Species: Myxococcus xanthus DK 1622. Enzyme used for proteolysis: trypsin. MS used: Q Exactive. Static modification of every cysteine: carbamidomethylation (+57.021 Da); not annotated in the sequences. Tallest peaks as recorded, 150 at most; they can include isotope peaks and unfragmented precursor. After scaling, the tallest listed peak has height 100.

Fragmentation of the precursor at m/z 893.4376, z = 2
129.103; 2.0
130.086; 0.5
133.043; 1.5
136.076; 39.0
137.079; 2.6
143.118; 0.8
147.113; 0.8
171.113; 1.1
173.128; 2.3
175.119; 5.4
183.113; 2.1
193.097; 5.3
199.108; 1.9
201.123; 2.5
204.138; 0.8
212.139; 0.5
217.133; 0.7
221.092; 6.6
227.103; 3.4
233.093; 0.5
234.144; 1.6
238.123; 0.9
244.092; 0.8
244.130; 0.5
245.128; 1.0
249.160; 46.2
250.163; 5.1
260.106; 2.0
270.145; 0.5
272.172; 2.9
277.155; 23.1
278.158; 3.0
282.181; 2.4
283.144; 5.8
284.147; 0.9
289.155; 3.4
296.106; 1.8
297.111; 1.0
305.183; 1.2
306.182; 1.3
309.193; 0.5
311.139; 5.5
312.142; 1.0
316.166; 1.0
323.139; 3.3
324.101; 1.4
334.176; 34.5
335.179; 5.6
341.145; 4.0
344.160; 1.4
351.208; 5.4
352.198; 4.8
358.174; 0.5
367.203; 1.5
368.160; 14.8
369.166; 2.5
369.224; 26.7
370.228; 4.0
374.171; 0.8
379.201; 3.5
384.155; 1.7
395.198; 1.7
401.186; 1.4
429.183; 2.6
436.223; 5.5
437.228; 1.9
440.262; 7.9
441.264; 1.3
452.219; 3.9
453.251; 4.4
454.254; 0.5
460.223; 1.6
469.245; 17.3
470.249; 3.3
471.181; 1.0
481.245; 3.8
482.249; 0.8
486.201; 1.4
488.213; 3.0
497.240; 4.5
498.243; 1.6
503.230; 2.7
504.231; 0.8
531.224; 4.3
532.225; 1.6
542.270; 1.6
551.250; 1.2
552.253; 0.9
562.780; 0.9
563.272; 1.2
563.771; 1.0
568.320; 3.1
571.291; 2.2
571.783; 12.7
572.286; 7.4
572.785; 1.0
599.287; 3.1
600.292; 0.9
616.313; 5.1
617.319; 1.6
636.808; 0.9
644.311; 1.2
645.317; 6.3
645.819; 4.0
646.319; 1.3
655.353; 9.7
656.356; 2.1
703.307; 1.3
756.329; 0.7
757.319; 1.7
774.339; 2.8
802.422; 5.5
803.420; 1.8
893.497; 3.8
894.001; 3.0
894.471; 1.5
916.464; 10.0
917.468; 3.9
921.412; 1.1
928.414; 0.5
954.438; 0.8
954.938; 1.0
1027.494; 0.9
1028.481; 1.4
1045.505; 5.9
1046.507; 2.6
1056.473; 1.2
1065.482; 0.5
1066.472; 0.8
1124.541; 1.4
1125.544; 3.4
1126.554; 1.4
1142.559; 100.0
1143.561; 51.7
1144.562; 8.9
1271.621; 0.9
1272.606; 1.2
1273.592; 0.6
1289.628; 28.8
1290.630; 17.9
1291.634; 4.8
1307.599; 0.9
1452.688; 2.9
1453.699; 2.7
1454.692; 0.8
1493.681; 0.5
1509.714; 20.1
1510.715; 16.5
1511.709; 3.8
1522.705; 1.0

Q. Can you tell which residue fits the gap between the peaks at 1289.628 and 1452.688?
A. The match is tyrosine (Y): gap 163.060, residue mass 163.063.

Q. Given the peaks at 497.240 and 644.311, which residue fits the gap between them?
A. With a residue mass of 147.068, phenylalanine (F) matches the gap of 147.071.

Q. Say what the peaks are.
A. 175.119 is y1 +R, 272.172 is y2 +P, 369.224 is y3 +P, 440.262 is y4 +A, 568.320 is y5 +Q, 655.353 is y6 +S, 802.422 is y7 +F, 916.464 is y8 +N, 1045.505 is y9 +E, 1142.559 is y10 +P, 571.783 is y10++, 1289.628 is y11 +F, 645.317 is y11++, 1452.688 is y12 +Y, 1509.714 is y13 +G, 277.155 is b2 +YI, 334.176 is b3 +G, 497.240 is b4 +Y, 644.311 is b5 +F, 352.198 is y3-NH3, 1027.494 is y9-H2O, 1028.481 is y9-NH3, 1124.541 is y10-H2O, 562.780 is y10-H2O++, 563.272 is y10-NH3++, 1271.621 is y11-H2O, 1272.606 is y11-NH3, 636.808 is y11-NH3++, 316.166 is b3-H2O, 249.160 is a2, 306.182 is a3, 469.245 is a4, 616.313 is a5, 143.118 is internal-IG-CO, 171.113 is internal-IG, 193.097 is internal-GY-CO, 199.108 is internal-PE-CO, 217.133 is internal-FP-CO, 221.092 is internal-GY, 227.103 is internal-PE, 244.092 is internal-EN, 245.128 is internal-FP, 283.144 is internal-YF-CO, 311.139 is internal-YF, 341.145 is internal-PEN, 368.160 is internal-GYF, 374.171 is internal-FPE, 481.245 is internal-IGYF, 488.213 is internal-FPEN, 703.307 is internal-PENFSQ, 136.076 is immonium Y, 137.079 is immonium Y 13C, 250.163 is a2 13C, 278.158 is b2 13C, 284.147 is internal-YF-CO 13C, 312.142 is internal-YF 13C, 335.179 is b3 13C, 369.166 is internal-GYF 13C, 370.228 is y3 13C, 441.264 is y4 13C, 470.249 is a4 13C, 482.249 is internal-IGYF 13C, 498.243 is b4 13C, 563.771 is y10-NH3++ 13C, 572.286 is y10++ 13C, 572.785 is y10++ 13C2, 617.319 is a5 13C, 645.819 is y11++ 13C, 646.319 is y11++ 13C2, 656.356 is y6 13C, 803.420 is y7 13C, 917.468 is y8 13C, 1046.507 is y9 13C, 1143.561 is y10 13C, 1144.562 is y10 13C2, 1290.630 is y11 13C, 1291.634 is y11 13C2, 1453.699 is y12 13C, 1454.692 is y12 13C2, 1510.715 is y13 13C, 1511.709 is y13 13C2

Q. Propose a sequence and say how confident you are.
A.
  YIGYFPENFSQAPPR [near certain, 99%]

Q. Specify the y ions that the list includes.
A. y1, y2, y3, y4, y5, y6, y7, y8, y9, y10, y11, y12 and y13.

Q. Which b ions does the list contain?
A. b2, b3, b4 and b5.

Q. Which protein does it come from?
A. Carboxyl transferase domain protein (MXAN_3759, Q1D5Y2), residues 240 to 254.